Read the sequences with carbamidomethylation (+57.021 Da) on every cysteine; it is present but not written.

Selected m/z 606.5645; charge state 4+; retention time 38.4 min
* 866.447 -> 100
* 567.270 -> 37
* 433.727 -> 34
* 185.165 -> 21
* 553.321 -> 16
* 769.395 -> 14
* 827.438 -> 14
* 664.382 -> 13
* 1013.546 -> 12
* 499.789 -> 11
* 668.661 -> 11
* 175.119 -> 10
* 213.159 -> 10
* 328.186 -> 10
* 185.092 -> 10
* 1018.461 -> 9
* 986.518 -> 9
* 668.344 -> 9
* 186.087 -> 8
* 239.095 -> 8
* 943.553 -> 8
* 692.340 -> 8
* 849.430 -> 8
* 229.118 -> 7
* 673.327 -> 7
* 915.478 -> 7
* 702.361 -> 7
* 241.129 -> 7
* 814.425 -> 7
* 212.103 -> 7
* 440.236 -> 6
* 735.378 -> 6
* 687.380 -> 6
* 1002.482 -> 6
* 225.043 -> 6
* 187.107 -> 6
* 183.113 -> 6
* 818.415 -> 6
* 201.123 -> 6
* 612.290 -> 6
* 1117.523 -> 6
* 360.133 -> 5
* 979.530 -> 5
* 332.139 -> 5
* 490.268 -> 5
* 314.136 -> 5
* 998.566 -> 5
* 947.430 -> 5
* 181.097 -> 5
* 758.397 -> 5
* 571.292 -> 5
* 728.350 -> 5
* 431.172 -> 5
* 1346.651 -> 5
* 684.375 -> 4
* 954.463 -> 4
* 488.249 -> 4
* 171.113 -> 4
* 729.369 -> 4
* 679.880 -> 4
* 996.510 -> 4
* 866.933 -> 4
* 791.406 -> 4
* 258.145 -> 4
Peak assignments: 175.12 is y1 | 440.24 is y3 | 553.32 is y4 | 668.34 is y5 | 769.40 is y6 | 866.45 is y7 | 433.73 is y7(2+) | 979.53 is y8 | 490.27 is y8(2+) | 360.13 is b4 | 431.17 is b5 | 947.43 is b10 | 1018.46 is b11 | 1117.52 is b12 | 673.33 is b14(2+) | 849.43 is y7-NH3 | 332.14 is a4 | 171.11 is AV internal | 185.17 is VL-CO internal | 201.12 is LD-CO internal | 213.16 is VL internal | 229.12 is LD internal | 258.15 is KE internal | 314.14 is PTD internal | 328.19 is VLD internal | 692.34 is PTDIHQ internal
Top hit: [Carbamyl]-AGGMATTGKEAVLDVIPTDIHQR
Match probability: 99%
Mods: carbamylation on the N-terminus; Molecular formula: C102H171N31O35S; Monoisotopic mass: 2422.2275 Da; Precursor error: +0.6 ppm; Share of listed intensity explained: 53%; Backbone bonds with an ion: 13 of 22; Protein's organism: Homo sapiens; Precursor neutral mass: 2422.229 Da; Order taken from the database: A1-M4, T6-E10, L13-D14, H21-Q22

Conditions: Taxon: Homo sapiens. Sample details: material: extracellular vesicles from monocyte-derived macrophages. Proteolysis was carried out with trypsin. Method used for fragmentation: HCD.